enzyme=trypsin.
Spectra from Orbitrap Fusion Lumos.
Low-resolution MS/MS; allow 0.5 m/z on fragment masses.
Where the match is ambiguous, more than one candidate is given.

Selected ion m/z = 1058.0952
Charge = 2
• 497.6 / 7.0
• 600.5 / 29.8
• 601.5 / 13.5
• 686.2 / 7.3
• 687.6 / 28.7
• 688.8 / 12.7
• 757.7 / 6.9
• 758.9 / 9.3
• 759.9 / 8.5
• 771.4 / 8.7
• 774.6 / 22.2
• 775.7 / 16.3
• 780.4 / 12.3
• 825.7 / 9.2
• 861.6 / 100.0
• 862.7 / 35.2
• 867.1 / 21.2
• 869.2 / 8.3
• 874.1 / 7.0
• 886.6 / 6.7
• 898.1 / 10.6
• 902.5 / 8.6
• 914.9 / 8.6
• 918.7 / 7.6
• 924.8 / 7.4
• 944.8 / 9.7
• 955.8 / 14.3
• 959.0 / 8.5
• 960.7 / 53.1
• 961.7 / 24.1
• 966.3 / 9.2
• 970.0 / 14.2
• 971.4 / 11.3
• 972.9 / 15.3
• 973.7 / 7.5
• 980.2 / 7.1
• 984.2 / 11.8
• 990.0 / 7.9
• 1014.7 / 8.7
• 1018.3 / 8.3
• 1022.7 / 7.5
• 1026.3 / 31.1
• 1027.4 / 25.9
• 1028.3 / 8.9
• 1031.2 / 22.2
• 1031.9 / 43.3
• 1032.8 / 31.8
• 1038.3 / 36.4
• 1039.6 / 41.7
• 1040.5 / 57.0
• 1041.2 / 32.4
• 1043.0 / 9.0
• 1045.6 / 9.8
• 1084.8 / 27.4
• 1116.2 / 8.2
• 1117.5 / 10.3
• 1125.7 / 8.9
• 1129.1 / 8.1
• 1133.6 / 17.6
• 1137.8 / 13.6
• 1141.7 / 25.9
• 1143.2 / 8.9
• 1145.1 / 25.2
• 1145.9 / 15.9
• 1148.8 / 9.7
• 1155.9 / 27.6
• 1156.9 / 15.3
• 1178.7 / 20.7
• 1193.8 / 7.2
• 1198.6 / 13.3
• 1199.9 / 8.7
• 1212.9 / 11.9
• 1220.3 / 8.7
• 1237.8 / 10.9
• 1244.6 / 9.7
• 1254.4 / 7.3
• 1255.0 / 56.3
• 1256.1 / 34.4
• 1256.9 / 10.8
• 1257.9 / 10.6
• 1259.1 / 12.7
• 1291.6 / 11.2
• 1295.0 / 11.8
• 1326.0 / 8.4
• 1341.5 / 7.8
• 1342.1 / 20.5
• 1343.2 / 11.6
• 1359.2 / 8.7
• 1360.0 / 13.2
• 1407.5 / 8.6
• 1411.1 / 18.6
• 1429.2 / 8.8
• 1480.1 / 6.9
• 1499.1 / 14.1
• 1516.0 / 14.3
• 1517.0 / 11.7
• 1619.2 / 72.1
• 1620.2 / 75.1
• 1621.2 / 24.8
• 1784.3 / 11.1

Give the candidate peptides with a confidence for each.
GLVNLPYTLLAVSSSPGITGR - 99%

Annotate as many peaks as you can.
497.6 → b5
600.5 → y6
601.5 → y6 M+1
687.6 → y7
688.8 → y7 M+1
774.6 → y8
861.6 → y9
862.7 → y9 M+1
960.7 → y10
961.7 → y10 M+1
1014.7 → y11-17
1031.9 → y11
1032.8 → y11 M+1
1084.8 → b10
1137.8 → b11-18
1155.9 → b11
1156.9 → b11 M+1
1255.0 → b12
1256.1 → b12 M+1
1342.1 → b13
1343.2 → b13 M+1
1411.1 → b14-18
1429.2 → b14
1499.1 → b15-17
1516.0 → b15
1517.0 → b15 M+1
1619.2 → y16
1620.2 → y16 M+1